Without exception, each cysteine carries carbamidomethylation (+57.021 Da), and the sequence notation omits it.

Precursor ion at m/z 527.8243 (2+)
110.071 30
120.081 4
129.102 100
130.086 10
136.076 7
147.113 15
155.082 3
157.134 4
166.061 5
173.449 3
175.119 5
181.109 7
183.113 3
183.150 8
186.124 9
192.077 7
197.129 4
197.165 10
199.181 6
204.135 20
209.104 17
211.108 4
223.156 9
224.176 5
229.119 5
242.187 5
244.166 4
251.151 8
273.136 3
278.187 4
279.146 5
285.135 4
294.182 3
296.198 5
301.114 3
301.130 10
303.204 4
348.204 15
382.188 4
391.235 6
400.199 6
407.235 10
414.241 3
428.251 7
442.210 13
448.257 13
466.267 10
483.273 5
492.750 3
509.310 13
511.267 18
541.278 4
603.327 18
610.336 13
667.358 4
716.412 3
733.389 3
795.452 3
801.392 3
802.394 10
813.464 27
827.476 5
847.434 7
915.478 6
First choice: KIPIHYVGK
Probability: 99%
Mods: none
Chemical formula: C51H83N13O11
Monoisotopic mass: 1053.6335 Da
Precursor mass error: +0.5 ppm
Backbone bonds with an ion: 7 of 8
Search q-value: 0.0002
Protein match: Protein translocase subunit SecY (secY, D5RFA9)
Species: Fusobacterium nucleatum
Measured neutral mass: 1053.634 Da
Order not shown by the fragments: K1-I2
Peak assignments: {"110.071": "imm H", "129.102": "y(1)-H2O", "130.086": "y(1)-NH3", "136.076": "imm Y", "147.113": "y(1)", "186.124": "y(2)-H2O", "204.135": "y(2)", "224.176": "b(2)-H2O", "242.187": "b(2)", "303.204": "y(3)", "348.204": "internal PIH", "400.199": "internal HYV", "407.235": "y(7)^2+", "448.257": "y(4)-H2O", "466.267": "y(4)", "511.267": "internal PIHY", "603.327": "y(5)", "610.336": "internal PIHYV", "667.358": "internal PIHYVG", "716.412": "y(6)", "813.464": "y(7)"}

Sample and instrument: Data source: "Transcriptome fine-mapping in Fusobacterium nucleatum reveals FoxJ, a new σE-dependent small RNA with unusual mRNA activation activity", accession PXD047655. The sample was sourced from Fusobacterium nucleatum subsp. nucleatum ATCC 23726. Conditions of this sample: strain: ATCC 23726; material: cells; genome: NZ_CP028109.1. Digest: trypsin. The fragmentation method was HCD, and the measurements were made on Orbitrap Fusion.